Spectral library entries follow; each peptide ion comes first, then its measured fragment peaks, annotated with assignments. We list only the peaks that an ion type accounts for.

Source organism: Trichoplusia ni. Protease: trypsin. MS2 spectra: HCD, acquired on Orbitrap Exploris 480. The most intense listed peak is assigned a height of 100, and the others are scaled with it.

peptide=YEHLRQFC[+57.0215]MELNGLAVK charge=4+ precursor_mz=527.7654
120.081 6 immonium F
129.102 21 y1-H2O
130.086 25 y1-NH3
133.043 15 immonium C(cam)
136.076 21 immonium Y
143.118 15 internal GL-CO
147.113 41 y1
171.113 13 internal GL
242.150 12 internal GLA
246.180 23 y2
261.091 5 internal ME
265.118 13 a2
285.156 10 internal LNG
293.113 9 b2
317.218 53 y3
356.193 9 internal NGLA
414.213 10 b6 2+
430.172 12 b3
430.304 8 y4
487.323 34 y5
487.746 18 b7 2+
559.249 5 b8-NH3 2+
559.750 5 b8-NH3 2+ isotope
567.761 100 b8 2+
584.341 14 y6-NH3
601.367 33 y6
633.280 21 b9 2+
697.422 12 y7-NH3
697.804 43 b10 2+
714.452 10 y7
827.417 7 b6
974.486 10 b7
1134.515 7 b8
1394.598 5 b10
Probability: 99%